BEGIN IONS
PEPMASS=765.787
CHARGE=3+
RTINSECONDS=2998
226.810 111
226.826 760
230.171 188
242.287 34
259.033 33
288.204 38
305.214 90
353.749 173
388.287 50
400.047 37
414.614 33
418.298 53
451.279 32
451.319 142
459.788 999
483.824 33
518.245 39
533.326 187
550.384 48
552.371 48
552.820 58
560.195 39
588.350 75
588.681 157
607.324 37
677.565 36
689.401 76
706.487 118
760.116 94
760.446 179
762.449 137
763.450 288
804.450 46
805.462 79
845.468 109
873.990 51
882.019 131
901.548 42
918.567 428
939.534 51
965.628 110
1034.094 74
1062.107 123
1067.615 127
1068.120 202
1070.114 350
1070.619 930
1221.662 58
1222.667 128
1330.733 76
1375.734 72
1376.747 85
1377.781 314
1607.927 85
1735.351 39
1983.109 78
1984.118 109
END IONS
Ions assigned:
y1 +K[TMTpro] 451.319
y2 +V 550.384
y3 +R 706.487
y3(2+) 353.749
y5 +PD 918.567
y5(2+) 459.788
y7(2+) +AD 552.820
y9 +PE 1330.733
y10(2+) +K[TMTpro] 882.019
y10(3+) 588.350
y11(2+) +D 939.534
b1 +[TMTpro]-I 418.298
b2 +D 533.326
b3 +K[TMTpro] 965.628
b7 1377.781
b7(2+) 689.401
y5-NH3 901.548
y5-NH3(2+) 451.279
p-NH3(3+) 760.116
tag ion 305.214
y10(3+) M+1 588.681
p-NH3(3+) M+1 760.446
Call: [TMTpro]-IDK[TMTpro]PEADPDRVK[TMTpro]
P(correct): 0.99
PTMs: a TMTpro tag on the N-terminus, a TMTpro tag on K3 and a TMTpro tag on K12; Molecular formula: C83[13C]21H174N20[15N]6O30; Bond coverage: 8 of 11; Neutral mass: 2294.339 Da; Order not fixed by the main ion series: P4-E5, A6-D7, P8-D9

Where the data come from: The digest was prepared with trypsin. Instrument | Orbitrap Fusion Lumos.